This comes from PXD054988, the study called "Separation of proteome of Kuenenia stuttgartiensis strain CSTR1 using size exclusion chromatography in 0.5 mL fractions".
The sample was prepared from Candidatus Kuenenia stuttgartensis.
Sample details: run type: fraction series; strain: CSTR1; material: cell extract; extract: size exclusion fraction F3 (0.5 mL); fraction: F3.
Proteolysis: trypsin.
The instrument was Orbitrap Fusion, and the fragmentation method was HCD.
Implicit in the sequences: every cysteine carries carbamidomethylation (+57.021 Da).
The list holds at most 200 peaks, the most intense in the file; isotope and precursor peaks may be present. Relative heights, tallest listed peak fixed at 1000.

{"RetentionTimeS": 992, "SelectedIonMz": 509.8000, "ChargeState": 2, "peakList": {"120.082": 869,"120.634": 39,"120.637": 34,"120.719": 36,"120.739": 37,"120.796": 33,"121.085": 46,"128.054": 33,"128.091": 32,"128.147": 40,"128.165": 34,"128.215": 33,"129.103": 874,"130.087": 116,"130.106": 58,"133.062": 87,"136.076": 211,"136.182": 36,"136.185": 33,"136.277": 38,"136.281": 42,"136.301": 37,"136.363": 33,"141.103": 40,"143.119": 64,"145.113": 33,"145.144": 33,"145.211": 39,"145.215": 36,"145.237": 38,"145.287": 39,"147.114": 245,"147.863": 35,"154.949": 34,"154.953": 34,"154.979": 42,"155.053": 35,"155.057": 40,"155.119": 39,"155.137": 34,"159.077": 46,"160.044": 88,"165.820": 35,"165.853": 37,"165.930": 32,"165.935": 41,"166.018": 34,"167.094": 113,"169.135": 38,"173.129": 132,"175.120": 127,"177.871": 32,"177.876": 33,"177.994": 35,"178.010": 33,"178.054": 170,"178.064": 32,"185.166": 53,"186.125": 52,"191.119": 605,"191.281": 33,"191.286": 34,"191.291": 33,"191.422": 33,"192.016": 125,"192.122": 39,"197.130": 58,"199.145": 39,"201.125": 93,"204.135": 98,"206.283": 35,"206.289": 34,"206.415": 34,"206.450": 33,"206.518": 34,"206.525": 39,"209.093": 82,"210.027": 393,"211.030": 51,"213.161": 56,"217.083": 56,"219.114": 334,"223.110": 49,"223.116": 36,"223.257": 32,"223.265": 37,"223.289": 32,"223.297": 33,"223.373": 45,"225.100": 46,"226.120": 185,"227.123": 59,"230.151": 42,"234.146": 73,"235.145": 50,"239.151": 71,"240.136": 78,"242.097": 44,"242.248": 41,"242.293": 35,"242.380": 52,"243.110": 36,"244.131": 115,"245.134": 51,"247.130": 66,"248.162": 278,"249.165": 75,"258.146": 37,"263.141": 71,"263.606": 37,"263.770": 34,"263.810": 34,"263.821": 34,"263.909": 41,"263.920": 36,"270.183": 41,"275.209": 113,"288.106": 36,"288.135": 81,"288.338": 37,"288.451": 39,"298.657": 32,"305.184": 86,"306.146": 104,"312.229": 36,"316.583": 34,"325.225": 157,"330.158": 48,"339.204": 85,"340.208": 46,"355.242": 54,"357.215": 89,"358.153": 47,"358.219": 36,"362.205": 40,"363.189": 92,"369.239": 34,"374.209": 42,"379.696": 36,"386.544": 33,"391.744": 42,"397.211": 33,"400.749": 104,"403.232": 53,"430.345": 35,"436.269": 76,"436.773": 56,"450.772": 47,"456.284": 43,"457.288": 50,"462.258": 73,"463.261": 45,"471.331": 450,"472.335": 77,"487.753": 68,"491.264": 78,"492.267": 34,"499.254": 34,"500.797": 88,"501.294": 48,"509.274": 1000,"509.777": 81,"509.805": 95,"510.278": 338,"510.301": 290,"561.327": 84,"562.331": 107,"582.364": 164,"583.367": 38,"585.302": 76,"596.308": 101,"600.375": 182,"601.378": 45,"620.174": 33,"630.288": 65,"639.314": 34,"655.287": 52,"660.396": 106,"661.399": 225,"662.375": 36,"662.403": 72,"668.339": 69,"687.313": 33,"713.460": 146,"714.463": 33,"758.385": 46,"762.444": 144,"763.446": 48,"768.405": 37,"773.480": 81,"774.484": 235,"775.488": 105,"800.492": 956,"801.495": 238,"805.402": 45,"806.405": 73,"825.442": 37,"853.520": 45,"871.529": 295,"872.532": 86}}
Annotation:
m/z 147.114: y1+ +K
m/z 275.209: y2+ +K
m/z 471.331: y4+ +PV
m/z 600.375: y5+ +E
m/z 713.460: y6+ +I
m/z 800.492: y7+ +S
m/z 400.749: y7++
m/z 871.529: y8+ +A
m/z 436.269: y8++
m/z 219.114: b2+ +FA
m/z 306.146: b3+ +S
m/z 129.103: y1-H2O+
m/z 130.087: y1-NH3+
m/z 582.364: y5-H2O+
m/z 391.744: y7-H2O++
m/z 853.520: y8-H2O+
m/z 288.135: b3-H2O+
m/z 191.119: a2+
m/z 500.797: prec-H2O++
m/z 509.805: prec++
m/z 159.077: internal AS
m/z 169.135: internal PV-CO
m/z 173.129: internal SI-CO
m/z 197.130: internal PV
m/z 201.125: internal SI
m/z 325.225: internal PVK
m/z 120.082: F immonium
m/z 130.106: y1-H2O+ 13C
m/z 436.773: y8++ 13C
m/z 472.335: y4+ 13C
m/z 583.367: y5-H2O+ 13C
m/z 601.378: y5+ 13C
m/z 714.463: y6+ 13C
m/z 801.495: y7+ 13C
m/z 872.532: y8+ 13C
Suggested sequence: FASIEPVKK
Chance of being right: 0.99
Mods: none
Chemical formula: C48H79N11O13
Bonds covered: 7 of 8
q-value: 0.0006
Stretches of unproven order: P6-V7